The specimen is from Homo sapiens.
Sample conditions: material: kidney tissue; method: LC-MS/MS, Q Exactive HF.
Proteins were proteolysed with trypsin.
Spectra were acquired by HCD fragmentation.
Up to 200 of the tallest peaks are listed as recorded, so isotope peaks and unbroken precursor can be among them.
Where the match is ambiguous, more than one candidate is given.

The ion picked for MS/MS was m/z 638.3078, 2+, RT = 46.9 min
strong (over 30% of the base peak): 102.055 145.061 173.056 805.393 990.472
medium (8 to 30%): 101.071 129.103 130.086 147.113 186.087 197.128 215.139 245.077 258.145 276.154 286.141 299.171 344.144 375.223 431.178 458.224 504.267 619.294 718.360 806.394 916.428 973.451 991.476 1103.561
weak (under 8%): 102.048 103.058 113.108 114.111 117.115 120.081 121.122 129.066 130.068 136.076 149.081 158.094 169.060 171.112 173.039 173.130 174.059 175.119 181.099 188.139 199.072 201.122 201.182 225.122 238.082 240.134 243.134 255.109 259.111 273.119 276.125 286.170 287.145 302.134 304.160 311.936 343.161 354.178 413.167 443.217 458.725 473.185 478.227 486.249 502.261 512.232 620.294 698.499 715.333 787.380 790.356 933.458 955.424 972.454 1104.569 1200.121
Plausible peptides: {"[+43.0058]-EIGQSVDEVEK": "99%"}
Mods: carbamylation on the N-terminus | Elemental formula: C52H86N14O23 | Theoretical neutral mass: 1274.5990 Da | Explained intensity: 82% | Backbone bonds with an ion: 10 of 10 | From protein: Spectrin beta chain, non-erythrocytic 1 (SPTBN1, Q01082) | Neutral mass: 1274.601 Da
Identified fragments: 173.056 b1; 990.472 y9; 102.055 immonium E; 145.061 a1; 805.393 y7; 619.294 y5; 991.476 y9 13C; 258.145 a2; 147.113 y1; 129.103 y1-H2O; 276.154 y2; 718.360 y6; 245.077 int(DE); 286.141 b2; 806.394 y7 13C; 1103.561 y10; 504.267 y4; 299.171 int(IGQ); 101.071 immonium Q; 344.144 int(VDE); 375.223 y3; 186.087 int(GQ); 916.428 y8-NH3; 130.086 y1-NH3; 458.224 y8-H2O++; 973.451 y9-NH3; 431.178 int(SVDE); 171.112 int(IG); 343.161 b3; 933.458 y8; 620.294 y5 13C; 174.059 b1 13C; 458.725 y8-H2O++ 13C; 972.454 y9-H2O; 1104.569 y10 13C; 787.380 y7-H2O; 443.217 int(VDEV); 273.119 int(GQS); 473.185 int(DEVE); 302.134 int(SVD); 103.058 immonium E 13C; 255.109 int(GQS-H2O); 486.249 y4-H2O; 158.094 int(GQ-CO); 287.145 b2 13C